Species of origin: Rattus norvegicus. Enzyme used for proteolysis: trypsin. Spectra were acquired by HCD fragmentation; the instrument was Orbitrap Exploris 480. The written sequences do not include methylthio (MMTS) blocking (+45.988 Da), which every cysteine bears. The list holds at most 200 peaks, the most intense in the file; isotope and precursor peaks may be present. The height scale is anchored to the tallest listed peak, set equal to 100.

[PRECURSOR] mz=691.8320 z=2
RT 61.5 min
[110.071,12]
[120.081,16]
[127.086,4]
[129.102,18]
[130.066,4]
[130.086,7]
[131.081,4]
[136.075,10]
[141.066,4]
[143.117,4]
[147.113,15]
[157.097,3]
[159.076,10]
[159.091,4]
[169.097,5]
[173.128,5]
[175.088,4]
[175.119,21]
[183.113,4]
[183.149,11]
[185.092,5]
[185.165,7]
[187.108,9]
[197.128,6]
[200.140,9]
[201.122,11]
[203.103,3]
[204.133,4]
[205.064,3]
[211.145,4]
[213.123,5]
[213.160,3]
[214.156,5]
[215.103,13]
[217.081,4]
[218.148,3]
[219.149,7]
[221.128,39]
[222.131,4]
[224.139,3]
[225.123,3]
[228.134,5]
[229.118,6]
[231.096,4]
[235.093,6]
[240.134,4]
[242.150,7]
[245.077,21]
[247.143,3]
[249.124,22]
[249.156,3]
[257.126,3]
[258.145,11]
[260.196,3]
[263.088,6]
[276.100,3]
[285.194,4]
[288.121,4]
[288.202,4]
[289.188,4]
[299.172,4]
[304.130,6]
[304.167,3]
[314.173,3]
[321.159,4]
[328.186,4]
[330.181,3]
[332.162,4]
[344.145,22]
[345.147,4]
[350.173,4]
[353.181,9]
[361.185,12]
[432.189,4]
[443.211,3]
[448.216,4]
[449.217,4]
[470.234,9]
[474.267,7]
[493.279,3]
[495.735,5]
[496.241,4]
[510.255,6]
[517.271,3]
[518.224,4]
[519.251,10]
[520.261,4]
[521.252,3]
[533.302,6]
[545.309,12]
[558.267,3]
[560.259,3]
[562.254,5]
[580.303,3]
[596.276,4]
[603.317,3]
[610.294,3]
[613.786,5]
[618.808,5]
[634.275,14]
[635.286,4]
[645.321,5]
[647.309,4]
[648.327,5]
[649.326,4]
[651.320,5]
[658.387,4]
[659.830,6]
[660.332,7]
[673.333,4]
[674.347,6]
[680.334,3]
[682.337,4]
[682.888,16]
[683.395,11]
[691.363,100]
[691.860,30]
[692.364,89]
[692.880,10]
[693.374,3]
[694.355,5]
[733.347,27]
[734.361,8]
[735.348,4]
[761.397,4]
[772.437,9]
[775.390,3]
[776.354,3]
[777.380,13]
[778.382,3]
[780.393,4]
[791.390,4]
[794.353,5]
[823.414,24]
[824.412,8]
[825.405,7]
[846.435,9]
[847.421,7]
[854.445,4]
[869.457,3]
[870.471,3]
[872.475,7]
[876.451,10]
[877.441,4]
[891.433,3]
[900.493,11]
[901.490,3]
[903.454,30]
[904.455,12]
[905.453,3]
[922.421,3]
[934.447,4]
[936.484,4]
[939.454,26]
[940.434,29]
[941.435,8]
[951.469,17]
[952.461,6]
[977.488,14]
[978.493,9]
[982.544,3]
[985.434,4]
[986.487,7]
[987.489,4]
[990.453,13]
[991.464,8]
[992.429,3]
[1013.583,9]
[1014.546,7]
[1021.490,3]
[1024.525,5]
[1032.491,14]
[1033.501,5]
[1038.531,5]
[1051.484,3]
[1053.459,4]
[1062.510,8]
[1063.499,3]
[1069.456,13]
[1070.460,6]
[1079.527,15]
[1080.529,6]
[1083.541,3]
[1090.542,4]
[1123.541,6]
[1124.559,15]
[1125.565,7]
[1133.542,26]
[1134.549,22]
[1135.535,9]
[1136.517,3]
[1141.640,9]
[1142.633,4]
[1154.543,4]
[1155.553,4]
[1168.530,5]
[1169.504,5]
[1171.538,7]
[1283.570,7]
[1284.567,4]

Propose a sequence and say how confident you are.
{"VGM(ox)QQMFALGER": "99%"}

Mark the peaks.
120.081,Imm-F
129.102,a2
157.097,b2
175.119,y1
240.134,b3-CH4SO
304.130,b3
304.167,y2
361.185,y3
432.189,b4
474.267,y4
545.309,y5
560.259,b5
613.786,y10^2
659.830,parent-CH4SO^2
660.332,parent-CH4SO^2+i
823.414,y7
824.412,y7+i
934.447,y8-NH3
951.469,y8
1062.510,y9-NH3
1079.527,y9
1080.529,y9+i
1283.570,y11
1284.567,y11+i

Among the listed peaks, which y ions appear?
y1, y2, y3, y4, y5, y7, y8, y9, y10 and y11.